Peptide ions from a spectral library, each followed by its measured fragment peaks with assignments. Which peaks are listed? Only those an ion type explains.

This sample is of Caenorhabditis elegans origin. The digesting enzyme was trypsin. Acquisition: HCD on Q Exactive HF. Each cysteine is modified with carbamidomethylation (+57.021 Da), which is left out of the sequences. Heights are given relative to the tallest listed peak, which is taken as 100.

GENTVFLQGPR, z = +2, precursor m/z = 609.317
84.044 3 E-H2O immonium
86.097 5 L/I immonium
87.055 11 N immonium
102.055 2 E immonium
120.081 3 F immonium
159.076 19 a2
175.119 7 y1
187.072 24 b2
188.103 6 int(NT-CO)
198.088 9 int(NT-H2O)
216.098 13 int(NT)
272.171 3 y2
283.103 2 b3-H2O
301.115 6 b3
312.167 3 y3-NH3
329.194 23 y3
374.168 2 a4
384.150 16 b4-H2O
402.161 8 b4
440.227 2 y4-NH3
457.256 14 y4
483.220 7 b5-H2O
570.335 25 y5
700.369 2 y6-NH3
717.405 100 y6
816.472 31 y7
917.526 14 y8
1031.555 8 y9
Est. probability: 0.99

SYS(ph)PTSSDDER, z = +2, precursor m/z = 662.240
136.076 7 Y immonium
175.119 11 y1
223.108 53 a2
251.103 29 b2
304.163 61 y2
320.123 22 b3-H3PO4
488.205 100 y9-H3PO4²⁺
534.216 6 y4
621.243 25 y5
708.281 29 y6
809.320 11 y7
906.375 40 y8
975.391 19 y9-H3PO4
Est. probability: 0.99

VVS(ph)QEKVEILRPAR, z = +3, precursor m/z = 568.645
171.149 30 a2
175.119 7 y1
199.144 8 b2
268.166 8 b3-H3PO4
343.208 3 y3
363.243 13 y6²⁺
427.761 2 y7²⁺
477.298 4 y8²⁺
482.284 3 y4-NH3
525.274 2 b5-H3PO4
535.986 100 precursor-H3PO4³⁺
541.346 15 y9²⁺
605.870 19 y10²⁺
661.384 5 y11-NH3²⁺
669.894 12 y11²⁺
704.406 43 y12-H3PO4²⁺
753.940 12 y13-H3PO4²⁺
Est. probability: 0.99